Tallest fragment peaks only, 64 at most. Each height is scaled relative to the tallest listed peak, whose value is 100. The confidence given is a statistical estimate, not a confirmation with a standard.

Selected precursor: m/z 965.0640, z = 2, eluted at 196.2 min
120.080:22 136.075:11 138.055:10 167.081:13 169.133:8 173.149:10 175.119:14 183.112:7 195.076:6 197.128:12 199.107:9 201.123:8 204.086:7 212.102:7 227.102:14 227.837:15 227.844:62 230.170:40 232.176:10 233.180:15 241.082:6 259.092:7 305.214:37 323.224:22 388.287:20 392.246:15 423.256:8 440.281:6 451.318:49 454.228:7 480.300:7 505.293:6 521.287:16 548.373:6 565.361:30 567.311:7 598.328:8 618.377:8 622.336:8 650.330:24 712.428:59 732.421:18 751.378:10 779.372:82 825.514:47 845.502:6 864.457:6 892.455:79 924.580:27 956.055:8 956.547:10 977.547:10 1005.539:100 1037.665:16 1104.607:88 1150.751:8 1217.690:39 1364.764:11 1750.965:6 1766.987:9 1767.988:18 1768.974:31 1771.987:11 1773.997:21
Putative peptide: [+304.2071]-SEEELLVIFNK[+304.2071] - 0.99
PTMs: a TMTpro tag on the N-terminus and a TMTpro tag on K11 | Elemental formula: C76[13C]14H147N15[15N]4O26 | Theoretical neutral mass: 1928.1116 Da | Mass error: +1.0 ppm | Matched intensity: 62% | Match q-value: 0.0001 | Taxon: Homo sapiens | Stretches of unproven order: none
Peak annotations:
1005.539	b6
1104.607	b7
779.372	b4
892.455	b5
712.428	y3
451.318	y1
825.514	y4
1217.690	b8
305.214	cleaved tag
565.361	y2
924.580	y5
650.330	b3
120.080	immonium F
521.287	b2
1037.665	y6
392.246	b1
1364.764	b9
956.547	parent-NH3++
751.378	a4
977.547	a6
622.336	a3
1150.751	y7
956.055	parent-H2O++
259.092	internal-EE
864.457	a5
241.082	internal-EE-H2O

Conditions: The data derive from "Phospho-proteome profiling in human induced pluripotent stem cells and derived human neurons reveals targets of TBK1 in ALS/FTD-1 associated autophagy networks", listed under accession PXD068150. The sample was obtained from Homo sapiens. Experimental condition: method: TMTpro 18-plex, Orbitrap HCD MS2. Proteolysis: trypsin. Note that fragmentation was by HCD.